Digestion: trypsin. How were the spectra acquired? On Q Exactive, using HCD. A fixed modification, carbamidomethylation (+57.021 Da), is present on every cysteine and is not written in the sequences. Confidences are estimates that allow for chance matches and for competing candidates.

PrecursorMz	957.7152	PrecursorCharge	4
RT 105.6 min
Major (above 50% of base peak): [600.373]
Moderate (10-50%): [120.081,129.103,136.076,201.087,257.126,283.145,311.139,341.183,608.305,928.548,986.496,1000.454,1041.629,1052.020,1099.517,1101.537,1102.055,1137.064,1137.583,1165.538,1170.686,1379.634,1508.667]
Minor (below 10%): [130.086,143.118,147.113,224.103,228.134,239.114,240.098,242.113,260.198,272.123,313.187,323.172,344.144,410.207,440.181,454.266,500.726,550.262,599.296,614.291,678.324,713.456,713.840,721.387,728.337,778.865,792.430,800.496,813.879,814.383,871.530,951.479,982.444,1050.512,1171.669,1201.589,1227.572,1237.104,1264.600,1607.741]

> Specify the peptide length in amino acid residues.
Peptide length = 37 residues.

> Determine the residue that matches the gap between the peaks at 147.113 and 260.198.
A difference of 113.085 is observed; it matches leucine or isoleucine (L/I), residue mass 113.084.

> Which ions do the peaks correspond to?
600.373: y6
928.548: y10
1099.517: b11
1000.454: b10
1041.629: y11
1052.020: y20^2+
341.183: int PGSV
129.103: y1-H2O
120.081: imm(F)
201.087: int AE
986.496: y19^2+
257.126: int QQ
1137.064: y22^2+
1101.537: y21^2+
1170.686: y12
728.337: b6
800.496: y8
500.726: b10^2+
678.324: b13^2+
614.291: b12^2+
1237.104: y24^2+
982.444: b10-H2O
713.840: b14^2+
147.113: y1
1227.572: b12
454.266: int PGSVI
814.383: b16^2+ isotope
242.113: int PGS
272.123: int AEA
228.134: int VQ
260.198: y2
1201.589: y23^2+
130.086: y1-NH3
713.456: y7
550.262: b11^2+
871.530: y9
224.103: int PGS-H2O
813.879: b16^2+
599.296: b5

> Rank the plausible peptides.
* DKHAFEGGSAVQQAEAVMADEDNEKEIGASIPGSVIK | very strong